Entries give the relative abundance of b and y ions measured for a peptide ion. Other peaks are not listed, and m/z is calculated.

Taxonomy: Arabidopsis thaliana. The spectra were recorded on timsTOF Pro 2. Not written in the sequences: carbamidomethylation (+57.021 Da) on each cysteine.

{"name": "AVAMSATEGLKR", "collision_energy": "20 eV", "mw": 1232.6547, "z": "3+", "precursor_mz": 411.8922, "data": [[532.282, 100, "y(10)++"], [774.447, 87, "y(7)+"], [387.727, 74, "y(7)++"], [496.763, 70, "y(9)++"], [431.243, 61, "y(8)++"], [861.479, 49, "y(8)+"], [602.362, 39, "y(5)+"], [703.410, 38, "y(6)+"]]}

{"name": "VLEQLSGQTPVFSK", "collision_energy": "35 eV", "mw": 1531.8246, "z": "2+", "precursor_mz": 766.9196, "data": [[863.462, 100, "y(8)+"], [806.441, 94, "y(7)+"], [670.377, 91, "b(6)+"], [950.494, 91, "y(9)+"], [577.334, 86, "y(5)+"], [583.345, 85, "b(5)+"], [470.261, 83, "b(4)+"], [855.457, 77, "b(8)+"], [678.382, 76, "y(6)+"], [381.213, 65, "y(3)+"], [1299.694, 63, "b(12)+"], [342.202, 51, "b(3)+"], [1063.578, 51, "y(10)+"], [956.505, 49, "b(9)+"], [1191.637, 31, "y(11)+"], [1320.679, 28, "y(12)+"], [1152.626, 20, "b(11)+"]]}

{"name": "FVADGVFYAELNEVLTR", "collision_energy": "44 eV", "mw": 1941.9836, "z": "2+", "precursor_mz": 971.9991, "data": [[1455.679, 100, "b(13)+"], [899.430, 95, "b(8)+"], [490.230, 54, "b(5)+"], [617.362, 54, "y(5)+"], [973.531, 49, "y(8)+"], [1453.769, 49, "y(12)+"], [589.298, 47, "b(6)+"], [1044.568, 46, "y(9)+"], [844.489, 41, "y(7)+"], [1207.632, 38, "y(10)+"], [1354.700, 33, "y(11)+"]]}

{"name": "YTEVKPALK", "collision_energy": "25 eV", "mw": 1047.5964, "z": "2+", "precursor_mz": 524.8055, "data": [[265.118, 100, "b(2)+"], [394.161, 88, "b(3)+"], [784.493, 87, "y(7)+"], [556.382, 71, "y(5)+"], [902.498, 66, "b(8)+"], [655.450, 65, "y(6)+"], [331.234, 61, "y(3)+"], [885.540, 57, "y(8)+"], [428.287, 36, "y(4)+"]]}

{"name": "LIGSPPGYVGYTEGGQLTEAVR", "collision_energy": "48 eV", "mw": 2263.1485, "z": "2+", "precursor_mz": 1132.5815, "data": [[468.282, 100, "b(5)+"], [1160.591, 76, "y(11)+"], [688.399, 67, "y(6)+"], [371.229, 61, "b(4)+"], [785.419, 57, "b(8)+"], [884.488, 50, "b(9)+"], [1104.572, 37, "b(11)+"], [1380.675, 30, "y(13)+"], [1642.807, 25, "y(15)+"], [1576.764, 24, "b(16)+"], [1205.620, 21, "b(12)+"]]}

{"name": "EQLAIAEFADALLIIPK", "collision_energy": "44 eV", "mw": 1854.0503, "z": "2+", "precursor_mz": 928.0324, "data": [[258.108, 100, "b(2)+"], [442.230, 99, "b(4)+"], [755.393, 93, "b(7)+"], [767.539, 93, "y(7)+"], [470.334, 78, "y(4)+"], [902.462, 76, "b(8)+"], [555.314, 70, "b(5)+"], [244.166, 65, "y(2)+"], [882.566, 65, "y(8)+"], [371.193, 62, "b(3)+"], [357.250, 54, "y(3)+"], [1484.872, 54, "y(14)+"], [626.351, 51, "b(6)+"], [1300.751, 50, "y(12)+"], [1413.835, 41, "y(13)+"], [953.603, 34, "y(9)+"], [1100.671, 19, "y(10)+"], [696.502, 17, "y(6)+"], [1229.714, 17, "y(11)+"]]}

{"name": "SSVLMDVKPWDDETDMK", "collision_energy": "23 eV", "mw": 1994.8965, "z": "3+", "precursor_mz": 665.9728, "data": [[861.889, 100, "y(14)++"], [911.424, 87, "y(15)++"], [805.347, 82, "y(13)++"], [632.779, 69, "y(10)++"], [518.264, 66, "b(5)+"], [274.140, 63, "b(3)+"], [1136.456, 57, "y(9)+"], [633.291, 55, "b(6)+"], [682.314, 51, "y(11)++"], [623.271, 46, "y(5)+"], [739.827, 35, "y(12)++"]]}

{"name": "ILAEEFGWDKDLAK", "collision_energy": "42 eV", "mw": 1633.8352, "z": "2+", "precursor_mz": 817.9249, "data": [[446.261, 100, "y(4)+"], [1208.595, 85, "y(10)+"], [574.356, 74, "y(5)+"], [298.213, 72, "b(3)+"], [556.298, 70, "b(5)+"], [760.388, 66, "b(7)+"], [227.175, 56, "b(2)+"], [1408.674, 51, "y(12)+"], [689.383, 42, "y(6)+"], [427.255, 40, "b(4)+"], [1304.616, 39, "b(11)+"], [932.484, 34, "y(8)+"], [875.462, 24, "y(7)+"], [1079.552, 18, "y(9)+"]]}

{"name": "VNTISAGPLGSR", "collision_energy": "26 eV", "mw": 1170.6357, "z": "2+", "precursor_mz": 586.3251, "data": [[657.368, 100, "y(7)+"], [744.400, 95, "y(8)+"], [586.331, 87, "y(6)+"], [586.320, 69, "b(6)+"], [315.166, 69, "b(3)+"], [529.309, 61, "y(5)+"], [958.532, 54, "y(10)+"], [857.484, 29, "y(9)+"]]}

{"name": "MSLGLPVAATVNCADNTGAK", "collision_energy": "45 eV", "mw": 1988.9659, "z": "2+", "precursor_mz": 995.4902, "data": [[1488.711, 100, "y(15)+"], [502.269, 76, "b(5)+"], [676.326, 73, "y(7)+"], [950.400, 73, "y(9)+"], [698.391, 56, "b(7)+"], [836.357, 54, "y(8)+"], [599.322, 49, "b(6)+"], [840.465, 49, "b(9)+"], [389.185, 48, "b(4)+"], [941.512, 48, "b(10)+"], [1292.590, 46, "y(13)+"], [769.428, 43, "b(8)+"], [1221.553, 38, "y(12)+"], [1049.468, 35, "y(10)+"], [1391.658, 30, "y(14)+"], [1150.516, 18, "y(11)+"]]}

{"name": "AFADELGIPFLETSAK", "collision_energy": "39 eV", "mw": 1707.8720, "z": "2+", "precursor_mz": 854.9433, "data": [[892.477, 100, "y(8)+"], [534.219, 64, "b(5)+"], [647.304, 59, "b(6)+"], [1005.562, 53, "y(9)+"], [648.356, 42, "y(6)+"], [1062.583, 34, "y(10)+"], [1304.710, 33, "y(12)+"], [1175.667, 28, "y(11)+"], [704.325, 18, "b(7)+"], [1061.530, 6, "b(10)+"]]}

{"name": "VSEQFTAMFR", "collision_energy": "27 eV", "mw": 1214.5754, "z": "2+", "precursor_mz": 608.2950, "data": [[625.313, 100, "y(5)+"], [316.150, 86, "b(3)+"], [524.265, 74, "y(4)+"], [1029.482, 41, "y(8)+"], [444.209, 38, "b(4)+"], [591.277, 38, "b(5)+"], [772.381, 38, "y(6)+"], [1116.514, 37, "y(9)+"], [900.440, 33, "y(7)+"]]}

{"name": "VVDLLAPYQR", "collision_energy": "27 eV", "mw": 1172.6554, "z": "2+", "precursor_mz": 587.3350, "data": [[634.331, 100, "y(5)+"], [540.339, 69, "b(5)+"], [747.415, 61, "y(6)+"], [860.499, 51, "y(7)+"], [975.526, 40, "y(8)+"], [563.294, 23, "y(4)+"], [611.376, 19, "b(6)+"], [314.171, 18, "b(3)+"]]}